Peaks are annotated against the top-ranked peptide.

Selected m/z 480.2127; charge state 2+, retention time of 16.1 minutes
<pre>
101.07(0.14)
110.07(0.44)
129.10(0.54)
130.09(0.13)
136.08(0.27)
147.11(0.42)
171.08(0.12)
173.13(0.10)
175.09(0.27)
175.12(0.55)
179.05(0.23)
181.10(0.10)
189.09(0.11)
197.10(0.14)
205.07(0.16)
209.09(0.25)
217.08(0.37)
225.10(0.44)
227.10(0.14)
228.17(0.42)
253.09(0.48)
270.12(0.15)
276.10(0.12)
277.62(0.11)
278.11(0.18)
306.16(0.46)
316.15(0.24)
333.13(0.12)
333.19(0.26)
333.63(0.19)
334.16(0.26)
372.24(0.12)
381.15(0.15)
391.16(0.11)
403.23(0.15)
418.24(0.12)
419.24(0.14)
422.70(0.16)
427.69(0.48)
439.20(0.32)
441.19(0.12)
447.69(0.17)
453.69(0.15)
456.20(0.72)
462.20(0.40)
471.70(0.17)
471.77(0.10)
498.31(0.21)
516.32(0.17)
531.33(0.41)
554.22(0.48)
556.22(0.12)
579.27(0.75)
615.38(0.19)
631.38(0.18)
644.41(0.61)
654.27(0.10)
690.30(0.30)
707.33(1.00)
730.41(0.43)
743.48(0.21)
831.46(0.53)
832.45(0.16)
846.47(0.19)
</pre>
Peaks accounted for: 707.33 [y5] | 579.27 [y4] | 175.12 [y1] | 253.09 [b2] | 306.16 [y2] | 225.10 [a2] | 110.07 [H immonium] | 690.30 [y5-NH3] | 471.70 [parent-NH3++] | 422.70 [y6++] | 381.15 [b3] | 101.07 [Q immonium] | 419.24 [y3] | 654.27 [b5]
Peptide: [Formyl]-SHQC[Carbamidomethyl]LMR
Conf.: likely
Alternative assignments: S[Formyl]HQC[Carbamidomethyl]LMR (unlikely)

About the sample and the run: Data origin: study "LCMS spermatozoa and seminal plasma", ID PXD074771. The specimen is from Equus caballus. Sample details: material: spermatozoa (semen pellet). Protease used: trypsin. MS instrument: Q Exactive HF | fragmentation: HCD.